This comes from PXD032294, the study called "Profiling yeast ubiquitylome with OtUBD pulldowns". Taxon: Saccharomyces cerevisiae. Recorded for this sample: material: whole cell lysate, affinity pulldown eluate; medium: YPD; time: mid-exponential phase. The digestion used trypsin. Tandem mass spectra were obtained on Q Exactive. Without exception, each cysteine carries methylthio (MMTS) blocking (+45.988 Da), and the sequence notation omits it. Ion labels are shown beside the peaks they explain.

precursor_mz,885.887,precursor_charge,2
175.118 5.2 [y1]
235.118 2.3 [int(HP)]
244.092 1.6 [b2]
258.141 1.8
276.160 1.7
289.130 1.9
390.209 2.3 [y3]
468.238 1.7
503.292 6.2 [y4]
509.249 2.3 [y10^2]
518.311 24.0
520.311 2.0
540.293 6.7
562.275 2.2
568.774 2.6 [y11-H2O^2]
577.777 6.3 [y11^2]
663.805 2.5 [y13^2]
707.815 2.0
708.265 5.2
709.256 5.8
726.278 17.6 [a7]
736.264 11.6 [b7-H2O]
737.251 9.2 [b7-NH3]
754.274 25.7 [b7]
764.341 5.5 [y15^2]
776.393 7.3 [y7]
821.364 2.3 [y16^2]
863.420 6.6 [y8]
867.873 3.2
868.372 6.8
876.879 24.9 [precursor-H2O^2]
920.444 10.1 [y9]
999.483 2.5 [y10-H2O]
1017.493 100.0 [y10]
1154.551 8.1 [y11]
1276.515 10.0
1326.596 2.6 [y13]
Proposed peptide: ENNSGDHPGSGSELNTR [very high, 99%]
Mods: none | Chemical formula: C68H107N25O31 | Calculated monoisotopic mass: 1769.7565 Da | Intensity explained: 78% | Cleavages seen: 11 of 16 | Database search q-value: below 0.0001 | Source protein: Protein ECM21 (ECM21, P38167) | Location: 297-313 | Species: Saccharomyces cerevisiae | Observed mass: 1769.759 Da | Residues whose order the peaks leave open: N3-S4, G5-D6, G11-E13, N15-T16